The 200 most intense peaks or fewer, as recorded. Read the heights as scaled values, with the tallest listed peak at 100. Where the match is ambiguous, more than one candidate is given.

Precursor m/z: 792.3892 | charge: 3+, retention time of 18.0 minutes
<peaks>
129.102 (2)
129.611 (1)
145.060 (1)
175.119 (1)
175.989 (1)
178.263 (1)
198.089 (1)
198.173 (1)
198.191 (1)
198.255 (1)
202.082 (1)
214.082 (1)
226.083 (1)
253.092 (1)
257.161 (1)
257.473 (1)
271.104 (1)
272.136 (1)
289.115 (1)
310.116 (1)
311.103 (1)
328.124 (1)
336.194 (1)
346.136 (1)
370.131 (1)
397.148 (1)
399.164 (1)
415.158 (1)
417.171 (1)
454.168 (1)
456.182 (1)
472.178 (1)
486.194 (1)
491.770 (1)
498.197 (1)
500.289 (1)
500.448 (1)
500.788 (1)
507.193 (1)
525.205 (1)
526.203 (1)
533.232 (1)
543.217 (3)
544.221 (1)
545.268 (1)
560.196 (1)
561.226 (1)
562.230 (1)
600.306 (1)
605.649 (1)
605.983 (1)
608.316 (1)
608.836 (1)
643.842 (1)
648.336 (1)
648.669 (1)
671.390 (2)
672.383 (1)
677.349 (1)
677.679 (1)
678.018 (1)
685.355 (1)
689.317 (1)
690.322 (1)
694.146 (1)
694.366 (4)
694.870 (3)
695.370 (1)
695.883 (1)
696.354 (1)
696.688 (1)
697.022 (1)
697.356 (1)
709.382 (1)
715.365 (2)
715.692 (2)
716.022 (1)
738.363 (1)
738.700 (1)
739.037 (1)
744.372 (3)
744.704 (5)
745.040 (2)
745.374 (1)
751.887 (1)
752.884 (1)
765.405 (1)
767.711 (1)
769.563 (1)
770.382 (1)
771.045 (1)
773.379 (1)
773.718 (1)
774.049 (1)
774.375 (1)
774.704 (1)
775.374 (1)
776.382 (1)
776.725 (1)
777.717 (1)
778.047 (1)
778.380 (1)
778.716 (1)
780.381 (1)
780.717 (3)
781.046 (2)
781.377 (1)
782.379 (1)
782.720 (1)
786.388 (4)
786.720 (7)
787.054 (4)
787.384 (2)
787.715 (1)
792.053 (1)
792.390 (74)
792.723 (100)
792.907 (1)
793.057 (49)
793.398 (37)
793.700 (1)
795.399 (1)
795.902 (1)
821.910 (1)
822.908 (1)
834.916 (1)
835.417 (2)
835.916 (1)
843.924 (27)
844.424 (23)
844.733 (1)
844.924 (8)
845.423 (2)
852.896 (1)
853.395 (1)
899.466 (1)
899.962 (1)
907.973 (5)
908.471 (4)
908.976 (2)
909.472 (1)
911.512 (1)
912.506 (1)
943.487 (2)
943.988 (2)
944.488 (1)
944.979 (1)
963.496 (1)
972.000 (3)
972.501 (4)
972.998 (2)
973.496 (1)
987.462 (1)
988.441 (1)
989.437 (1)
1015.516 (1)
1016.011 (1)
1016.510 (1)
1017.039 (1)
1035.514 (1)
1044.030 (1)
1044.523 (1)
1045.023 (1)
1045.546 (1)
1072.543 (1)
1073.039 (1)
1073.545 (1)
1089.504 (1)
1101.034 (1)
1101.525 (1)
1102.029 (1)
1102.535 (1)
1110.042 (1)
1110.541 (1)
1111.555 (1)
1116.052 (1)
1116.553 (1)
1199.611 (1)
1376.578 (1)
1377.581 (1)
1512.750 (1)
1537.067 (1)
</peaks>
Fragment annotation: 145.060 b2, 175.119 y1, 202.082 internal-SGG, 214.082 b3-H2O, 257.161 internal-GAK, 271.104 b4-H2O, 272.136 y2-NH3, 289.115 b4, 328.124 b5-H2O, 336.194 y6^2, 346.136 b5, 415.158 b6-H2O, 472.178 b7-H2O, 491.770 y9-NH3^2, 500.289 y9^2, 500.788 y9^2+i, 533.232 a8, 543.217 b8-H2O, 544.221 b8-H2O+i, 561.226 b8, 562.230 b8+i, 608.316 y11^2, 643.842 y12^2, 671.390 y6, 685.355 y13-H2O^2, 689.317 b9, 690.322 b9+i, 694.366 y13^2, 694.870 y13^2+i, 695.370 y13^2+2i, 715.365 y22^3, 744.372 y23^3, 744.704 y23^3+i, 745.040 y23^3+2i, 745.374 y23^3+3i, 751.887 y14^2, 773.379 y24^3, 773.718 y24^3+i, 774.049 y24^3+2i, 786.388 b10, 786.720 parent-NH3^3, 787.054 parent-NH3^3+i, 787.384 parent-NH3^3+2i, 787.715 parent-NH3^3+3i, 792.390 parent^3, 792.723 parent^3+i, 793.057 parent^3+2i, 793.398 parent^3+3i, 795.399 y15^2, 795.902 y15^2+i, 834.916 y16-H2O^2, 835.417 y16-NH3^2, 835.916 y16-NH3^2+i, 843.924 y16^2, 844.424 y16^2+i, 844.924 y16^2+2i, 845.423 y16^2+3i, 852.896 b19^2, 853.395 b19^2+i, 899.466 y17-NH3^2, 899.962 y17-NH3^2+i, 907.973 y17^2, 908.471 y17^2+i, 908.976 y17^2+2i, 909.472 y17^2+3i, 911.512 y8-NH3, 943.487 y18^2, 943.988 y18^2+i, 944.488 y18^2+2i, 963.496 y19-NH3^2, 972.000 y19^2, 972.501 y19^2+i, 972.998 y19^2+2i, 973.496 y19^2+3i, 987.462 b22^2, 988.441 b12, 989.437 b12+i, 1015.516 y20^2, 1016.011 y20^2+i, 1016.510 y20^2+2i, 1035.514 y21-NH3^2, 1044.030 y21^2, 1044.523 y21^2+i, 1045.023 y21^2+2i, 1072.543 y22^2, 1073.039 y22^2+i, 1073.545 y22^2+2i, 1101.034 b24^2, 1116.052 y23^2, 1116.553 y23^2+i, 1376.578 b16, 1377.581 b16+i
ID: GSSGGSGAKPSDTASEATRPATLNR
How sure: 0.99
Formula: C94H159N33O39
Theoretical neutral mass: 2374.1473 Da
From protein: Eukaryotic translation initiation factor 4 gamma 1 (Eif4g1, Q6NZJ6)
Species: Mus musculus
Observed mass: 2374.146 Da
Order not fixed by the main ion series: S15-E16, A17-R19, P20-T22, L23-N24

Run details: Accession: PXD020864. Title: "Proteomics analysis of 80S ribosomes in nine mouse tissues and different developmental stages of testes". Sample species: Mus musculus. Experimental condition: material: liver; time: adult; extract: 80S ribosome (monosome) proteins. Digestion of the proteins employed trypsin. Peptides were fragmented with HCD and the spectra were recorded on Orbitrap Fusion Lumos.